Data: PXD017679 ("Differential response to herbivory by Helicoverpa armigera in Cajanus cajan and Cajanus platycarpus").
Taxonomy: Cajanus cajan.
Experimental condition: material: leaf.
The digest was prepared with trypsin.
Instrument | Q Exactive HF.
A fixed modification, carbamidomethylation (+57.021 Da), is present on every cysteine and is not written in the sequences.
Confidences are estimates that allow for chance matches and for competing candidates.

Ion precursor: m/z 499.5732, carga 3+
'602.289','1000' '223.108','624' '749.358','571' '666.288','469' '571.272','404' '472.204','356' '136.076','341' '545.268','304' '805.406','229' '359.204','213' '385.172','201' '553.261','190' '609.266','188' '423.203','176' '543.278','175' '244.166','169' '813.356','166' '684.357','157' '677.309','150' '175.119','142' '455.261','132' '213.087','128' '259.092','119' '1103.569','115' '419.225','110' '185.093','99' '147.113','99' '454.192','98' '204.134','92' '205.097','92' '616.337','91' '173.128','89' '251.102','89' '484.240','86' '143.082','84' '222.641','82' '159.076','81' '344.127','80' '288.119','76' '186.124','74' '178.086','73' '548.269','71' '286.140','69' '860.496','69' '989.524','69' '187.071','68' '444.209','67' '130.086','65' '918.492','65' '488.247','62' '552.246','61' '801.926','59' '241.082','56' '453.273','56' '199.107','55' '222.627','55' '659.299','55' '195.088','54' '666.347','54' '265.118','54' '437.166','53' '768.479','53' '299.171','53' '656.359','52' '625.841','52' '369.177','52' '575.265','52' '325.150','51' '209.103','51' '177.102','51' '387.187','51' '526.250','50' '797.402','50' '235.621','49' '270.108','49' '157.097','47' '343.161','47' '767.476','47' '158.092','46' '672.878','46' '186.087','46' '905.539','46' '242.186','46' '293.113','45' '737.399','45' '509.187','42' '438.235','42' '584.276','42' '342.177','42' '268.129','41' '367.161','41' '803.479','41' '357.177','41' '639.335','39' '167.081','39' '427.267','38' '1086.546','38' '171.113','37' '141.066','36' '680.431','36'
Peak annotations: 175.119 = y1 +R, 423.203 = y3 +TM[+15.9949], 552.246 = y4 +E, 609.266 = y5 +G, 666.288 = y6 +G, 813.356 = y7 +F, 185.093 = b2 +SP, 286.140 = b3 +T, 343.161 = b4 +G, 472.204 = b5 +E, 571.272 = b6 +V, 684.357 = b7 +I, 158.092 = y1-NH3, 359.204 = y3-CH4SO, 488.247 = y4-CH4SO, 545.268 = y5-CH4SO, 602.289 = y6-CH4SO, 749.358 = y7-CH4SO, 167.081 = b2-H2O, 268.129 = b3-H2O, 325.150 = b4-H2O, 454.192 = b5-H2O, 553.261 = b6-H2O, 666.347 = b7-H2O, 157.097 = a2, 444.209 = a5, 543.278 = a6, 656.359 = a7, 270.108 = TGE-H2O internal, 288.119 = TGE internal, 385.172 = PTGE internal, 387.187 = TGEV internal, 484.240 = PTGEV internal
Proposed sequence: SPTGEVIFGGETM[+15.9949]R
Reliability: confident
PTMs: oxidation on M13
Calculated mass: 1495.6977 Da
Precursor error: +0.1 ppm
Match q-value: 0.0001
Measured neutral mass: 1495.698 Da
Residues the ladder does not order: S1-P2, T12-M13